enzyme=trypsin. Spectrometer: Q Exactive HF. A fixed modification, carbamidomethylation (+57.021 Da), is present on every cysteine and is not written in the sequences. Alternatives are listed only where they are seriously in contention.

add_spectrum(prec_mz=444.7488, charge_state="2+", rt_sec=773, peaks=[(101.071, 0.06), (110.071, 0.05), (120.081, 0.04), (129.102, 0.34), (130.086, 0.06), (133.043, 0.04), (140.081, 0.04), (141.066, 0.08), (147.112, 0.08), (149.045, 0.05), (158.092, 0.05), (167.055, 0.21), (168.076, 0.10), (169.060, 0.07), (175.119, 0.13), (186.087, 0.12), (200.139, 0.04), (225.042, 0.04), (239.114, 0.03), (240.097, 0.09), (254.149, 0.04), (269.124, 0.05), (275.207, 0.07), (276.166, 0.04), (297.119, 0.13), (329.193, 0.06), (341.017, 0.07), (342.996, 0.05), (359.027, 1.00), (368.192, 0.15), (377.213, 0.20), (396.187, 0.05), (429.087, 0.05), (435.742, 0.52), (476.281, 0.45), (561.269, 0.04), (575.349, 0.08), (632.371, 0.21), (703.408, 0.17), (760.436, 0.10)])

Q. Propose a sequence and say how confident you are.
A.
#1 QGAGVVTTR (0.99)

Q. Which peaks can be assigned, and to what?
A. 175.119 -> y_1 | 276.166 -> y_2 | 377.213 -> y_3 | 476.281 -> y_4 | 575.349 -> y_5 | 632.371 -> y_6 | 703.408 -> y_7 | 760.436 -> y_8 | 186.087 -> b_2 | 168.076 -> b_2-H2O | 169.060 -> b_2-NH3 | 239.114 -> b_3-H2O | 240.097 -> b_3-NH3 | 297.119 -> b_4-NH3 | 396.187 -> b_5-NH3 | 101.071 -> a_1 | 158.092 -> a_2 | 435.742 -> precursor-H2O 2+

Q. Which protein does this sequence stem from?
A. Uncharacterized protein LOC116288363 (LOC116288363, A0A6P8H3P5, Actinia tenebrosa), residues 425 to 433.

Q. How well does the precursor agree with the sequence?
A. The error is +0.6 ppm relative to the theoretical m/z of 444.7485.

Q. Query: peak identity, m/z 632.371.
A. That's y_6 at m/z 632.371, in other words the last 6 residues (GVVTTR), charge 1+.

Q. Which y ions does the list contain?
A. y1, y2, y3, y4, y5, y6, y7 and y8.